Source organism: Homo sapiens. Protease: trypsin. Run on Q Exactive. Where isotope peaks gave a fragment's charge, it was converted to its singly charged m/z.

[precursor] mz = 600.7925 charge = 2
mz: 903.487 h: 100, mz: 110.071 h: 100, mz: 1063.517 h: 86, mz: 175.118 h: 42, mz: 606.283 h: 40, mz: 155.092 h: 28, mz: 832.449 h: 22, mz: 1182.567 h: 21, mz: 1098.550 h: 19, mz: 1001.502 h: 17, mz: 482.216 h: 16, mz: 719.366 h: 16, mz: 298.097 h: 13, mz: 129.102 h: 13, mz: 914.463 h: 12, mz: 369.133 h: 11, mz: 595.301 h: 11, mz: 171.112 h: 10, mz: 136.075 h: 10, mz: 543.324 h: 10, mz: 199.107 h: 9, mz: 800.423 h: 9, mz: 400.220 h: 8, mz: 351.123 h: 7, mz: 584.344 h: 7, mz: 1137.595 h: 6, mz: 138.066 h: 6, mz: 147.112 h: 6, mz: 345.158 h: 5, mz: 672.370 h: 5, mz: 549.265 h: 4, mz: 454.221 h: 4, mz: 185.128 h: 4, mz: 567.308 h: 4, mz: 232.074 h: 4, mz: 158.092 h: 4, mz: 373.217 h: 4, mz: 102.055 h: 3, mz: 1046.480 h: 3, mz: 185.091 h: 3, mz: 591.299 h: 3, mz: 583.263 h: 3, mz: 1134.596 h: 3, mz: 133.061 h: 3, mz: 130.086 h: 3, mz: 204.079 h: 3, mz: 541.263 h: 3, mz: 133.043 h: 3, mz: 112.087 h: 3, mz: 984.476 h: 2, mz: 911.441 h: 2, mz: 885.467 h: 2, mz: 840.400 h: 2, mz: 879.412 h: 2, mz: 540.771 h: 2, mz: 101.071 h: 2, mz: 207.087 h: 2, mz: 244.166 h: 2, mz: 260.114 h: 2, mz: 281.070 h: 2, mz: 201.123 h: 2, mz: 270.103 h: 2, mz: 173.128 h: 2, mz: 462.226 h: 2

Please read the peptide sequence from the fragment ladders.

A precursor at m/z 600.7925 with charge 2+ means a neutral mass of 1199.570 Da.

y ladder, starting at 19.018 for water plus a proton, read from the C-terminus:
y1 175.118: +156.100 = R
y ion 462.226: +287.108 = perhaps T + W (order unknown)
y ion 549.265: +87.039 = S
y ion 606.283: +57.018 = G
y ion 719.366: +113.083 = L/I
y ion 832.449: +113.083 = L/I
y ion 903.487: +71.038 = A
y ion 1063.517: +160.030 = C(+57.02)
Going from the last y ion to the whole peptide (MH+): 137.06 = H

b ladder from the N-terminus, baseline proton = 1.007:
b2 298.097: +297.090 = perhaps C(+57.02) + H (order unknown)
b3 369.133: +71.036 = A
b4 482.216: +113.083 = L/I
b5 595.301: +113.085 = L/I
b ion 840.400: +245.099 = perhaps M + N (order unknown)
Going from the last b ion to the whole peptide (MH+ minus water): 342.17 = perhaps R + W (order unknown)

b 840.400 plus y 462.226 differs from the neutral mass plus two protons by 101.04 = T
b 840.400 plus y 175.118 differs from the neutral mass plus two protons by 186.07 = perhaps W, or A + D, or E + G (order unknown)

That gives HC[Carbamidomethyl]ALLGST[gap 186.07]R; these steps do not settle the rest. Mass does not tell L from I, so L stands for either.

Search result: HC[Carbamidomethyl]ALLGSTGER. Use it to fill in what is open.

The gap of 186.07 is GE, calculated 186.064.
Peptide mass: 1199.572 Da (calculated).

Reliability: secure
Ion assignments: 175.118 is y1, 462.226 is y4, 549.265 is y5, 606.283 is y6, 719.366 is y7, 832.449 is y8, 903.487 is y9, 1063.517 is y10, 298.097 is b2, 369.133 is b3, 482.216 is b4, 595.301 is b5, 840.400 is b8, 158.092 is y1-NH3, 351.123 is b3-H2O, 879.412 is b9-H2O, 270.103 is a2, 454.221 is a4, 567.308 is a5, 171.112 is int. LG, 185.128 is int. AL, 204.079 is int. C[Carbamidomethyl]A-CO, 232.074 is int. C[Carbamidomethyl]A, 345.158 is int. C[Carbamidomethyl]AL, 102.055 is E immonium, 110.071 is H immonium, 112.087 is R-NH3 immonium, 133.043 is C(cam) immonium